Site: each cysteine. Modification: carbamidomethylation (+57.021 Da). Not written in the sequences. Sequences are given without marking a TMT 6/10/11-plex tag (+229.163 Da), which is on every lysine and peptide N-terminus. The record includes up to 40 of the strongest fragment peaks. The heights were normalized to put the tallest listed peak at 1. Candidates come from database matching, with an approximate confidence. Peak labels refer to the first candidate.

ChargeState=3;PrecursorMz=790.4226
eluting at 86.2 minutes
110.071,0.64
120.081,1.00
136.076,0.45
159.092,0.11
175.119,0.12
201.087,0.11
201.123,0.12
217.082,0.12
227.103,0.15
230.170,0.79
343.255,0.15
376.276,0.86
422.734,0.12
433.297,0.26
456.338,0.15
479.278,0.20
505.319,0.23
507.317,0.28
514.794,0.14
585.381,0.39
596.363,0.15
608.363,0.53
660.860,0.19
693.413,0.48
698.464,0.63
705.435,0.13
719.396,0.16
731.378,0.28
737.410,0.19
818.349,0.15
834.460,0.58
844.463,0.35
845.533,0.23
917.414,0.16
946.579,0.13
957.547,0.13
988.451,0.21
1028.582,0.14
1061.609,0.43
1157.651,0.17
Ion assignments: y1 +K 376.28 | y2 +M 507.32 | y3 +T 608.36 | y4 +E 737.41 | y5 +P 834.46 | b1 +L 343.26 | b2 +L 456.34 | b3 +E 585.38 | b4 +L 698.46 | b5 +F 845.53 | b6 +T 946.58 | b7 +D 1061.61 | y4-H2O 719.40 | internal-LS 201.12 | internal-TD 217.08 | internal-PE 227.10 | imm F 120.08 | cleaved tag 230.17
Possible identities:
1) LLELFTDLSCNPETMK (near certain)
PTMs: only the fixed ones
Calculated mass: 2368.2424 Da
Precursor error: +1.5 ppm
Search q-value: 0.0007
From protein: BRO1 domain-containing protein BROX (Brox, Q8K2Q7)
Position in protein: 43-58
Taxon: Mus musculus
Precursor neutral mass: 2368.246 Da
Order taken from the database: L8-N11

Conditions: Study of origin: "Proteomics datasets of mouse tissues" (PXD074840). Species of origin: Mus musculus. Digested with trypsin. Instrument: Orbitrap Exploris 240, HCD.